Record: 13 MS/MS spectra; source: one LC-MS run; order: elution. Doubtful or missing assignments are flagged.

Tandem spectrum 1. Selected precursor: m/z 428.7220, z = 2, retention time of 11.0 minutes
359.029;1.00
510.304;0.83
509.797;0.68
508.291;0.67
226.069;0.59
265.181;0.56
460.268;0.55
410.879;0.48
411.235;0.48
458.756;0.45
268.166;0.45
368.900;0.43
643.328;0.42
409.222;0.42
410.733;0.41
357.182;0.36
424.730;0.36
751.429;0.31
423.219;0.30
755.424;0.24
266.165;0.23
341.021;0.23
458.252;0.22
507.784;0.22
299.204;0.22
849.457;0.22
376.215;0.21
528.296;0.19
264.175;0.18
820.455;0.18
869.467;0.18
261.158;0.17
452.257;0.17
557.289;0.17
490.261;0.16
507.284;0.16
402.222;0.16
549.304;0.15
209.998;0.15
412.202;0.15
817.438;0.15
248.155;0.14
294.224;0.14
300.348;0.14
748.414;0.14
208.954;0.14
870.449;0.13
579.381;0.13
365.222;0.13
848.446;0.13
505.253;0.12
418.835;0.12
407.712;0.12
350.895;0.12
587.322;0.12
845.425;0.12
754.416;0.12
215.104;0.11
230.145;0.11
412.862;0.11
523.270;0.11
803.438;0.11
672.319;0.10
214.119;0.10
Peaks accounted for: 214.119 -> b2 | 248.155 -> y2-H2O | 266.165 -> y2 | 412.202 -> y3-NH3 | 528.296 -> y4 | 643.328 -> y5
Best match: NVDVYDK(+4), tentative

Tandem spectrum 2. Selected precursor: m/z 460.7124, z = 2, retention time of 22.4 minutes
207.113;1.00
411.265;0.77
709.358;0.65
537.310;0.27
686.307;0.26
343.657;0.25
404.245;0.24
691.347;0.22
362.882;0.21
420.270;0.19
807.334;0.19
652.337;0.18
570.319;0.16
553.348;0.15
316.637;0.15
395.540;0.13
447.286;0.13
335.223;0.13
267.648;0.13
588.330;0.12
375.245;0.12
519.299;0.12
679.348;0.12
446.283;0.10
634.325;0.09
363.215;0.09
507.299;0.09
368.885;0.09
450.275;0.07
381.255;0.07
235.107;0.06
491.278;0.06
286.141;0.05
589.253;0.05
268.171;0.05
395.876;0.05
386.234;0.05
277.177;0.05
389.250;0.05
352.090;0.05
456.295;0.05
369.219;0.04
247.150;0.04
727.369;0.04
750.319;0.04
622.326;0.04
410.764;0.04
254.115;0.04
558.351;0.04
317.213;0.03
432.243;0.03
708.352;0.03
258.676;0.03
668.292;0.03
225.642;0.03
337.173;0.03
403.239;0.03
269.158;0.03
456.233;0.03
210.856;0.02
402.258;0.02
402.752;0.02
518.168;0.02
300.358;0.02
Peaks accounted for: 225.642 -> y4-H3PO4 2+ | 268.171 -> y2 | 269.158 -> y5-H3PO4 2+ | 286.141 -> b3 | 381.255 -> y3 | 450.275 -> y4-H3PO4 | 537.310 -> y5-H3PO4 | 652.337 -> y6-H3PO4 | 709.358 -> y7-H3PO4 | 750.319 -> y6 | 807.334 -> y7
Best match: LGDSS(ph)LSR(+6), fairly confident; or LGDS(ph)SLSR(+6), doubtful

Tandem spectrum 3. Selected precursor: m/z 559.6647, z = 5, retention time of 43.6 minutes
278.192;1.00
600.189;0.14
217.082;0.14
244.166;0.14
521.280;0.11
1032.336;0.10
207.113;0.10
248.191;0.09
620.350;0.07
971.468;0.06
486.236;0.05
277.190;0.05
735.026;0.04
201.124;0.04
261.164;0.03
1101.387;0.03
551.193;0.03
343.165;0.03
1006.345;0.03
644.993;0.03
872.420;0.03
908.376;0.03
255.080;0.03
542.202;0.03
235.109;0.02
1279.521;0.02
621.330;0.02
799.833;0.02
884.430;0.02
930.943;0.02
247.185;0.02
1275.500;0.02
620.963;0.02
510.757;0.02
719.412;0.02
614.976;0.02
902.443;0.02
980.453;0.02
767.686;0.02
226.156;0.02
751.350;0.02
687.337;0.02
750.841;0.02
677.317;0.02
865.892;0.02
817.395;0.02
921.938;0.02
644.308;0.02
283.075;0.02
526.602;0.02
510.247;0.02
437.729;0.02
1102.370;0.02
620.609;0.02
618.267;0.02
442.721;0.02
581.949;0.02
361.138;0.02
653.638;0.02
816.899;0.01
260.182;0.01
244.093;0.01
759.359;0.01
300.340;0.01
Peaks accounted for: 217.082 -> b2 | 244.093 -> int. GAD | 260.182 -> y2-H2O | 261.164 -> y2-NH3 | 278.192 -> y2 | 343.165 -> int. VGAD | 361.138 -> b4 | 521.280 -> y5 | 620.350 -> y6 | 719.412 -> y7 | 750.841 -> b14-H3PO4 2+ | 799.833 -> b14 2+
Best match: SESGTDLR(+6)EHS(ph)PSESEK(+4)EVVGADPR(+6), leaning; or SESGTDLR(+6)EHSPS(ph)ESEK(+4)EVVGADPR(+6), doubtful; or SESGT(ph)DLR(+6)EHSPSESEK(+4)EVVGADPR(+6), doubtful

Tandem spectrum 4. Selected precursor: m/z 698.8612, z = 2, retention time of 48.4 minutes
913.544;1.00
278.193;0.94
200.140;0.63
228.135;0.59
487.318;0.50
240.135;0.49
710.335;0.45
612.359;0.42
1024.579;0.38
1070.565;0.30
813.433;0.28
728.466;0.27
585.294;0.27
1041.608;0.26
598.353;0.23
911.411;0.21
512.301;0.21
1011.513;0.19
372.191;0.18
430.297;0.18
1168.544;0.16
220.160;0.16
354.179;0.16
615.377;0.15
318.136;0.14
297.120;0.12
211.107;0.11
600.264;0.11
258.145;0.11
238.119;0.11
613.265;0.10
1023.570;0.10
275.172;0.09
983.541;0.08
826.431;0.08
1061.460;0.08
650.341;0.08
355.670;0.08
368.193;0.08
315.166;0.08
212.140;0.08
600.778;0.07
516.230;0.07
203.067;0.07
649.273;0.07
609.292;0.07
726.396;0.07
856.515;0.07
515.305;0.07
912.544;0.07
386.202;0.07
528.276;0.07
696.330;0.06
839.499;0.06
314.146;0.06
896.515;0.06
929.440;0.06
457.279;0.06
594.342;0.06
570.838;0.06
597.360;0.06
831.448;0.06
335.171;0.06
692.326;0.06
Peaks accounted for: 220.160 -> y2-H3PO4 | 240.135 -> b3-H2O | 258.145 -> b3 | 314.146 -> int. QGQ | 318.136 -> y2 | 368.193 -> b4-H2O | 386.202 -> b4 | 430.297 -> y4-H3PO4 | 487.318 -> y5-H3PO4 | 528.276 -> y4 | 570.838 -> y11-H3PO4 2+ | 585.294 -> y5 | 615.377 -> y6-H3PO4 | 696.330 -> y6-NH3 | 728.466 -> y7-H3PO4 | 826.431 -> y7 | 856.515 -> y8-H3PO4 | 913.544 -> y9-H3PO4 | 1011.513 -> y9
Best match: GTVQGQLQGPIS(ph)K(+4), confident

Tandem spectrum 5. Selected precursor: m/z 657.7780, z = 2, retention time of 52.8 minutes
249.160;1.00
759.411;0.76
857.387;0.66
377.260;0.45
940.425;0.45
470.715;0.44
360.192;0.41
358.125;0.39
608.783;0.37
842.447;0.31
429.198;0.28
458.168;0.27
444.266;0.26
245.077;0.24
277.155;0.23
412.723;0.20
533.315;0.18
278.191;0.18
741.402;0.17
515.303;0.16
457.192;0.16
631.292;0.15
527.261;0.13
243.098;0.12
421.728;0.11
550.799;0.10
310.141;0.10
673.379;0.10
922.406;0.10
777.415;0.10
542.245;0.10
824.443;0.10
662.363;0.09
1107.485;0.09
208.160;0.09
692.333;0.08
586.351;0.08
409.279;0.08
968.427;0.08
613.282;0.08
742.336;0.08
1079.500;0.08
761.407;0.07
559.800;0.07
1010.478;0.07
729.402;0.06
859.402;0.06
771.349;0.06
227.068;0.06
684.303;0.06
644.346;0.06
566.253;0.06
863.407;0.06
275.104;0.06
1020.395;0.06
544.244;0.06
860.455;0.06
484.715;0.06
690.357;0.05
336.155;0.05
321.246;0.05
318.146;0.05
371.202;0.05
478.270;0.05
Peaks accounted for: 249.160 -> a2 | 277.155 -> b2 | 360.192 -> b3-H3PO4 | 377.260 -> y3 | 429.198 -> y7 2+ | 458.168 -> b3 | 470.715 -> y8-H3PO4 2+ | 527.261 -> y9-H3PO4 2+ | 533.315 -> y5-H3PO4 | 613.282 -> y5-H2O | 631.292 -> y5 | 662.363 -> y6-H3PO4 | 759.411 -> y7-H3PO4 | 857.387 -> y7 | 940.425 -> y8-H3PO4 | 1020.395 -> y8-H2O
Best match: YIT(ph)PESS(ph)PVR(+6), leaning; or YIT(ph)PES(ph)SPVR(+6), doubtful

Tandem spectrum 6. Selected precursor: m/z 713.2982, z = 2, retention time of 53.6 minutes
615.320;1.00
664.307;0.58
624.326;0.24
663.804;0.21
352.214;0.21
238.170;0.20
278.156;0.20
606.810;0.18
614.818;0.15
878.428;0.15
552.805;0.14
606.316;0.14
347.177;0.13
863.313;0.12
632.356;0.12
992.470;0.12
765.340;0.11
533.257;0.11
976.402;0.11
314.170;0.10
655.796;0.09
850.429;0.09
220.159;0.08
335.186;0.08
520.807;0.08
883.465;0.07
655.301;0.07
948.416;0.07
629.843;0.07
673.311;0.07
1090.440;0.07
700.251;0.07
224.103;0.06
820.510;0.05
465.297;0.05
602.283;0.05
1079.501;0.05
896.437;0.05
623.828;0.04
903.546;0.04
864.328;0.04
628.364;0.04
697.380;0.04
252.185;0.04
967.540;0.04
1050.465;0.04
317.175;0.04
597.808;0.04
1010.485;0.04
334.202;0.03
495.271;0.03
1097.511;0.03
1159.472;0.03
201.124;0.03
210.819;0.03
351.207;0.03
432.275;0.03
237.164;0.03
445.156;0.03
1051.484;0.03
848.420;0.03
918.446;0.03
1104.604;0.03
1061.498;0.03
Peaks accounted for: 220.159 -> y2-H2O | 238.170 -> y2 | 278.156 -> b2 | 334.202 -> y3-H2O | 335.186 -> y3-NH3 | 347.177 -> b3-H3PO4 | 352.214 -> y3 | 445.156 -> b3 | 465.297 -> y4 | 533.257 -> b4-H3PO4 | 628.364 -> y5 | 664.307 -> p-H3PO4 2+ | 697.380 -> y6-H3PO4 | 700.251 -> b5-H3PO4 | 863.313 -> b6-H3PO4 | 883.465 -> y7-H3PO4 | 976.402 -> b7-H3PO4 | 1050.465 -> y8-H3PO4 | 1090.440 -> b8-H3PO4
Best match: R(+6)DS(ph)WS(ph)YINSK(+4), confident

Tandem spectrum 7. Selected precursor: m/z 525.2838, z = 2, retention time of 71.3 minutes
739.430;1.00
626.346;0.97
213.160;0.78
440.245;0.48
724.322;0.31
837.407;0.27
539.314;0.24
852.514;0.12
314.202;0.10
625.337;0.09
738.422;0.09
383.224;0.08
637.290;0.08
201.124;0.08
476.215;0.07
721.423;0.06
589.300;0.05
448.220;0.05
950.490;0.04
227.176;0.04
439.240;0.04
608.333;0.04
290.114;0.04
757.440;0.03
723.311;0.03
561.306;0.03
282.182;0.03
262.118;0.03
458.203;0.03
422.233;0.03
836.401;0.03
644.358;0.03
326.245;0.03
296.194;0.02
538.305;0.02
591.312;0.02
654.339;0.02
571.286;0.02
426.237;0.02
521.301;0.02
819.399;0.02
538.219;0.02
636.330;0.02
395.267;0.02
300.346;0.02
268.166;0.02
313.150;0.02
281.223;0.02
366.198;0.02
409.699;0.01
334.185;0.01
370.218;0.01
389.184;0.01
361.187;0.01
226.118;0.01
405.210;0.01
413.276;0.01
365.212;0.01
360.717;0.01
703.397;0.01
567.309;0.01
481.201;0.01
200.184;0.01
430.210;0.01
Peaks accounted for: 201.124 -> int. IS | 213.160 -> b2 | 227.176 -> int. LI | 314.202 -> y2 | 326.245 -> b3 | 370.218 -> y7-H3PO4 2+ | 383.224 -> y3-H3PO4 | 395.267 -> b4-H2O | 413.276 -> b4 | 440.245 -> y4-H3PO4 | 481.201 -> y3 | 538.219 -> y4 | 539.314 -> y5-H3PO4 | 626.346 -> y6-H3PO4 | 637.290 -> y5 | 724.322 -> y6 | 739.430 -> y7-H3PO4 | 819.399 -> y7-H2O | 837.407 -> y7 | 852.514 -> y8-H3PO4 | 950.490 -> y8
Best match: VLISVGS(ph)YK(+4), confident

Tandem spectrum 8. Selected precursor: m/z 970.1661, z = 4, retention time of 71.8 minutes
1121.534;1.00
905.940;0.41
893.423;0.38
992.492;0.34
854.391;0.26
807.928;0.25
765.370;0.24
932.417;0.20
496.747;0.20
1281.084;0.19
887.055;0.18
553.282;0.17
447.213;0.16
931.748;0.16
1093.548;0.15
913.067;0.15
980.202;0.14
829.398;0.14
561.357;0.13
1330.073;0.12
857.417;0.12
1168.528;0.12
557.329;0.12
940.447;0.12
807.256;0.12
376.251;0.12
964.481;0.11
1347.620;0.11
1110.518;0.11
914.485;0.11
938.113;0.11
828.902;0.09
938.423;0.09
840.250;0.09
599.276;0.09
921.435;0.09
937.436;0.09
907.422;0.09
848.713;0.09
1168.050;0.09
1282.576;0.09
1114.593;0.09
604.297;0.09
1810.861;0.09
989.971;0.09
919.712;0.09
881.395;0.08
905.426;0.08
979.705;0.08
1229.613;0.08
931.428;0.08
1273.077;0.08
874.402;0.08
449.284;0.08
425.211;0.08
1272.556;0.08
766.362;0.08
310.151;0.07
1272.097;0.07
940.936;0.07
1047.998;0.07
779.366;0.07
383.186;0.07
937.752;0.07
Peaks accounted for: 383.186 -> b6 2+ | 425.211 -> y3 | 447.213 -> b7 2+ | 496.747 -> b8 2+ | 553.282 -> b4 | 557.329 -> y4 | 604.297 -> y16 3+ | 765.370 -> b6 | 828.902 -> y14 2+ | 829.398 -> y14 2+ isotope | 857.417 -> y15 2+ | 893.423 -> b7 | 905.940 -> y16 2+ | 914.485 -> y7 | 919.712 -> y24 3+ | 940.447 -> y17-H3PO4 2+ | 989.971 -> y18-H3PO4 2+ | 992.492 -> b8 | 1114.593 -> y9 | 1121.534 -> b9 | 1229.613 -> y10 | 1330.073 -> y24-H3PO4 2+ | 1347.620 -> b11 | 1810.861 -> y16
Best match: FR(+6)ENPDQVEPEDGS(ph)DVS(ph)PGPNSEDSIEEVK(+4)EDR(+6), confident

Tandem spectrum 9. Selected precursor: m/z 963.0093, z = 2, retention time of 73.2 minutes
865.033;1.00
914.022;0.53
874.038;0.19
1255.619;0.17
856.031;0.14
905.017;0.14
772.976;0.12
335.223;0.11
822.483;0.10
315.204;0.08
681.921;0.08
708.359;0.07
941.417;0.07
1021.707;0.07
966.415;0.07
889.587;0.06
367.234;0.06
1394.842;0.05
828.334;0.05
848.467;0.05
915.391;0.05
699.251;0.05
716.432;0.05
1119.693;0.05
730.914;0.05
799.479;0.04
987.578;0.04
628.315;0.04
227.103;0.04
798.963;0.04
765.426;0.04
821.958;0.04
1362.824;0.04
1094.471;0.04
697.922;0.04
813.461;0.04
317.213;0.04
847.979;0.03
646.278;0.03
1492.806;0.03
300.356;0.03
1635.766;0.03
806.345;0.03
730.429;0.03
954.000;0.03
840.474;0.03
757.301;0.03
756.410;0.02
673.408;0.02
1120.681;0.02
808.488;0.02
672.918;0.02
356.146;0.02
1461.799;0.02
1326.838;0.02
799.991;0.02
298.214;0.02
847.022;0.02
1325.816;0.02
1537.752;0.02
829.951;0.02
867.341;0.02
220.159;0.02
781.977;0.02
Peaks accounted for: 220.159 -> y2-H2O | 298.214 -> b3 | 317.213 -> y3-H2O | 335.223 -> y3 | 367.234 -> b4-H3PO4 | 681.921 -> y12-H3PO4 2+ | 708.359 -> b7-H3PO4 | 730.914 -> y12 2+ | 765.426 -> y13-H3PO4 2+ | 806.345 -> b7 | 821.958 -> y14-H3PO4 2+ | 840.474 -> b8-H3PO4 | 889.587 -> y8-H3PO4 | 914.022 -> p-H3PO4 2+ | 954.000 -> p-H2O 2+ | 987.578 -> y8 | 1021.707 -> y9-H3PO4 | 1119.693 -> y9 | 1325.816 -> b12-H3PO4 | 1362.824 -> y12-H3PO4 | 1492.806 -> b13-H3PO4
Best match: LALS(ph)PEDK(+4)PIR(+6)LS(ph)PSK(+4), leaning; or LALS(ph)PEDK(+4)PIR(+6)LSPS(ph)K(+4), doubtful

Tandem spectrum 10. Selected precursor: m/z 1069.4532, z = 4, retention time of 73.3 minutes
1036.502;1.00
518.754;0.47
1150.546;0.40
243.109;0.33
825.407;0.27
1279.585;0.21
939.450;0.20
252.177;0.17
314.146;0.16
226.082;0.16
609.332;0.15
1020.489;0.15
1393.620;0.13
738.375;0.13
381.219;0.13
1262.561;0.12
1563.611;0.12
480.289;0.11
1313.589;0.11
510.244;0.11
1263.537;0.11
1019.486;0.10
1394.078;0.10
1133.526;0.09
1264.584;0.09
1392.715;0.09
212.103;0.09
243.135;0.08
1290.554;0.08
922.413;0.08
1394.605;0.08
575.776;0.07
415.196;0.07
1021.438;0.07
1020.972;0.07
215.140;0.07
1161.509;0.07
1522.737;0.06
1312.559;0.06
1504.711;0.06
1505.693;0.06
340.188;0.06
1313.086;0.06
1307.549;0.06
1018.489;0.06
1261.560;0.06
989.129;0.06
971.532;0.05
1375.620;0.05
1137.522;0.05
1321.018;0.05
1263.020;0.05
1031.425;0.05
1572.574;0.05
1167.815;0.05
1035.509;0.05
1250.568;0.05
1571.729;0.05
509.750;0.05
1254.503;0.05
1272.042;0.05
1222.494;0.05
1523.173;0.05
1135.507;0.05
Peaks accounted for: 212.103 -> int. NP | 215.140 -> int. TI | 226.082 -> b2-NH3 | 243.109 -> b2 | 243.135 -> int. IE | 252.177 -> y2 | 314.146 -> b3 | 381.219 -> y3 | 415.196 -> b4 | 480.289 -> y4 | 509.750 -> y9-H2O 2+ | 510.244 -> y9-NH3 2+ | 518.754 -> y9 2+ | 575.776 -> y10 2+ | 609.332 -> y5 | 738.375 -> y6 | 825.407 -> y7 | 939.450 -> y8 | 1018.489 -> y9-H2O | 1020.489 -> y18-NH3 2+ | 1036.502 -> y9 | 1133.526 -> y10-NH3 | 1150.546 -> y10 | 1262.561 -> y11-NH3 | 1279.585 -> y11 | 1321.018 -> b23 2+
Best match: NQATSATS(ph)EK(+4)DNDDDQS(ph)DK(+4)GTYTIELENPNSEEVEAR(+6), doubtful; or NQATS(ph)ATSEK(+4)DNDDDQS(ph)DK(+4)GTYTIELENPNSEEVEAR(+6), doubtful; or NQATS(ph)ATS(ph)EK(+4)DNDDDQSDK(+4)GTYTIELENPNSEEVEAR(+6), doubtful; or NQATSAT(ph)SEK(+4)DNDDDQS(ph)DK(+4)GTYTIELENPNSEEVEAR(+6), doubtful

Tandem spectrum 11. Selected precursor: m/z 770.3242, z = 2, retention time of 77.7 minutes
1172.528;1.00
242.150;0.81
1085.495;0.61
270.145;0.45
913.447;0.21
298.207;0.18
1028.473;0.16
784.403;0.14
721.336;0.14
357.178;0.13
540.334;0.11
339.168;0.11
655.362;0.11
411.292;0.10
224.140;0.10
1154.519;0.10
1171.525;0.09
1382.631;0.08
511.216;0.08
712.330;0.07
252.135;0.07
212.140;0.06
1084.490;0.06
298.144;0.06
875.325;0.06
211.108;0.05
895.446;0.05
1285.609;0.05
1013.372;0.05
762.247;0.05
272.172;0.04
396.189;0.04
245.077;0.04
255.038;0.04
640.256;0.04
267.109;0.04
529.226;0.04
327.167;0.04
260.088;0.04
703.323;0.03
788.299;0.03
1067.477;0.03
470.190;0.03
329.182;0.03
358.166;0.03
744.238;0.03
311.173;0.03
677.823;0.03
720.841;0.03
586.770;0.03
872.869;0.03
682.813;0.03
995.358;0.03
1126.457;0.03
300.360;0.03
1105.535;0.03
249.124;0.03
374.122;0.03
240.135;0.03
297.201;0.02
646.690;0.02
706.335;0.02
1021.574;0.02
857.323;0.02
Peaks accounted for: 245.077 -> int. DE | 255.038 -> b2 | 260.088 -> int. SGD | 270.145 -> b3-H3PO4 | 298.207 -> y2 | 357.178 -> b4-H3PO4 | 374.122 -> int. DEE | 411.292 -> y3 | 529.226 -> b6-H3PO4 | 540.334 -> y4 | 586.770 -> y10 2+ | 655.362 -> y5 | 677.823 -> y12-H3PO4 2+ | 721.336 -> p-H3PO4 2+ | 784.403 -> y6 | 913.447 -> y7 | 1028.473 -> y8 | 1067.477 -> y9-H2O | 1085.495 -> y9 | 1154.519 -> y10-H2O | 1172.528 -> y10 | 1285.609 -> y11
Best match: SS(ph)LSGDEEDELFK(+4), fairly confident; or S(ph)SLSGDEEDELFK(+4), doubtful

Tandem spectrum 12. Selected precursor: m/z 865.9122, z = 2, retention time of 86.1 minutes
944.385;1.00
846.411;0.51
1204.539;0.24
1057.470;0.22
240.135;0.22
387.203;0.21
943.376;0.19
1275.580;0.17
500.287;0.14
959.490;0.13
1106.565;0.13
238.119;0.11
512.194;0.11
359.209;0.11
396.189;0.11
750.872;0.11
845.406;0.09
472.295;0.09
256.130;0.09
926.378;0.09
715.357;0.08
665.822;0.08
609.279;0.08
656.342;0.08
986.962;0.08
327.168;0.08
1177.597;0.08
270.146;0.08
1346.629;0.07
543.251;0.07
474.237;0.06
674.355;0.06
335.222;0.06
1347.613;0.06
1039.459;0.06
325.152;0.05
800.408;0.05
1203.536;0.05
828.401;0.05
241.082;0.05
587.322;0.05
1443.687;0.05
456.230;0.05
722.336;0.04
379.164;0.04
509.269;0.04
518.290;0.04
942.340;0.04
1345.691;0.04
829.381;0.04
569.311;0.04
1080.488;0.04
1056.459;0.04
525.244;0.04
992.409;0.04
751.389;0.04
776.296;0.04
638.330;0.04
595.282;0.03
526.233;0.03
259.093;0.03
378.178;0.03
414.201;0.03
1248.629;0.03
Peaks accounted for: 238.119 -> int. SPA-H2O | 240.135 -> int. PAA | 256.130 -> int. SPA | 270.146 -> b3-H2O | 327.168 -> int. SPAA | 335.222 -> y3 | 387.203 -> int. PAAF | 500.287 -> int. PAAFL | 509.269 -> b6-H2O | 518.290 -> y5-H3PO4 | 656.342 -> b7-H2O | 674.355 -> b7 | 722.336 -> y13 2+ | 776.296 -> y6 | 846.411 -> y8-H3PO4 | 926.378 -> y8-H2O | 944.385 -> y8 | 959.490 -> y9-H3PO4 | 1039.459 -> y9-H2O | 1057.470 -> y9 | 1106.565 -> y10-H3PO4 | 1177.597 -> y11-H3PO4 | 1204.539 -> y10 | 1248.629 -> y12-H3PO4 | 1275.580 -> y11 | 1345.691 -> y13-H3PO4 | 1346.629 -> y12
Best match: LSSPAAFLPAC(cam)NS(ph)PSK(+4), fairly confident

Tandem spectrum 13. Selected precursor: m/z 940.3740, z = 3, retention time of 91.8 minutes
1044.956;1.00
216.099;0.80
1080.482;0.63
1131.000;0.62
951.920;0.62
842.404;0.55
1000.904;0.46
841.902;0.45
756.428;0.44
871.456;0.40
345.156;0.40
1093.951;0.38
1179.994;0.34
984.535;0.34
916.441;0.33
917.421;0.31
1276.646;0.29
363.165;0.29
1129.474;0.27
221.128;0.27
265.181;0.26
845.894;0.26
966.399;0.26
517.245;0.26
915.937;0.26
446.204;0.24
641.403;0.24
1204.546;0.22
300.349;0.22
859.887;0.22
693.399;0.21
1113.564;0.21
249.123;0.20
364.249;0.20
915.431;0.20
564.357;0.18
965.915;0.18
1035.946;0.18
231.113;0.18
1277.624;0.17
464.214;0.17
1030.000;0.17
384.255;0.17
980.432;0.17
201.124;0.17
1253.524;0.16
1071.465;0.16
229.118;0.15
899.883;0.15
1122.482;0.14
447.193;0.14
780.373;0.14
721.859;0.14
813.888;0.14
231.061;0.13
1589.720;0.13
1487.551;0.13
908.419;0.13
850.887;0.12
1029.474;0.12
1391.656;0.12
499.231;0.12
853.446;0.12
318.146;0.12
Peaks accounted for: 201.124 -> int. ID-CO | 216.099 -> b2 | 221.128 -> int. TF-CO | 229.118 -> int. ID | 231.061 -> int. DD | 231.113 -> int. TF-H2O | 249.123 -> int. TF | 265.181 -> y2 | 345.156 -> b3-H2O | 363.165 -> b3 | 364.249 -> y3 | 446.204 -> b4-H2O | 447.193 -> b4-NH3 | 464.214 -> b4 | 517.245 -> b5-H2O | 641.403 -> y5 | 756.428 -> y6 | 853.446 -> y7-H2O | 859.887 -> y14-H3PO4 2+ | 871.456 -> y7 | 899.883 -> y14-H2O 2+ | 917.421 -> y15-H3PO4 2+ | 966.399 -> y15 2+ | 984.535 -> y8 | 1000.904 -> y16-H3PO4 2+ | 1093.951 -> y17-H3PO4 2+ | 1113.564 -> y9 | 1129.474 -> y18-H3PO4 2+ | 1179.994 -> y19-H3PO4 2+ | 1253.524 -> y20-H3PO4 2+ | 1276.646 -> y10 | 1391.656 -> y11 | 1589.720 -> y13-H3PO4
Best match: NTFTAWS(ph)DEES(ph)DYEIDDR(+6)DVNK(+4), confident

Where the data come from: This one is from Homo sapiens. Sample conditions: strain: Jurkat (CD22BBz CAR clone) co-incubated with NALM6; material: cells; time: 15 min co-incubation; extract: phosphopeptides (TiO2 and Fe-NTA enrichment); fraction: high pH fraction 6. Enzyme: trypsin. The mass spectrometer used was Q Exactive HF-X, with HCD as the fragmentation method.